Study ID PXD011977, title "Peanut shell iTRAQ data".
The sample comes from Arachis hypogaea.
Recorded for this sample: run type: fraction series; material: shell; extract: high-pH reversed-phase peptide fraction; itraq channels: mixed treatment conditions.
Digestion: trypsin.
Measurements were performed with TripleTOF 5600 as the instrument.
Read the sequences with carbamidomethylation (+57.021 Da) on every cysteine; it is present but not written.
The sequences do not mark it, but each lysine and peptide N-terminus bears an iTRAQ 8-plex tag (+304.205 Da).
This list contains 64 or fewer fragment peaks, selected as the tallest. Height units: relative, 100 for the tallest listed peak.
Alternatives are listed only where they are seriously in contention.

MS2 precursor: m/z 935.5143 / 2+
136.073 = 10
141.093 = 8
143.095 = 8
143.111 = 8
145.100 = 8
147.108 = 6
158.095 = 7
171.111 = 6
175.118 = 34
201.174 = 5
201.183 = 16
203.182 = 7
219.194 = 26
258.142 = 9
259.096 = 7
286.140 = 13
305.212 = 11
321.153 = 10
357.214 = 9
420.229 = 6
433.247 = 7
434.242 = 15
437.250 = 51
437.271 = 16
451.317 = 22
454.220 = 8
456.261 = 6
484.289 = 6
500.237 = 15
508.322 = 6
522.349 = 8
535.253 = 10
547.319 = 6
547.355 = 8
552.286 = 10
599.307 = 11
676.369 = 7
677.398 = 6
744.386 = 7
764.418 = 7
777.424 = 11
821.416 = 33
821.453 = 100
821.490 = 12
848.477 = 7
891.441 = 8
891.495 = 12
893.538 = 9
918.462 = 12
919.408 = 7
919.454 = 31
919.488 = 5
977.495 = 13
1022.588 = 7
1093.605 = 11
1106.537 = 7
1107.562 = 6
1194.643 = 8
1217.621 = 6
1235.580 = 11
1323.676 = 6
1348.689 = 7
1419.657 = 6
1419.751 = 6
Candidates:
1) ELETAEEEIAK (prob. 0.99)
PTMs: only the fixed ones | Elemental formula: C67[13C]14H136N18[15N]2O29 | Calculated monoisotopic mass: 1869.0192 Da | Error: -2.8 ppm | Intensity explained: 19% | Bonds covered: 9 of 10 | From protein: protein-disulfide reductase (Ahy_B03g062769, A0A444ZVS4) | Residues whose order the peaks leave open: E1-L2
Peak assignments: 451.317 (y1) | 522.349 (y2) | 893.538 (y5) | 1022.588 (y6) | 1093.605 (y7) | 1194.643 (y8) | 1323.676 (y9) | 676.369 (b3) | 777.424 (b4) | 848.477 (b5) | 977.495 (b6) | 1106.537 (b7) | 1235.580 (b8) | 1348.689 (b9) | 1419.751 (y10-NH3) | 305.212 (tag ion)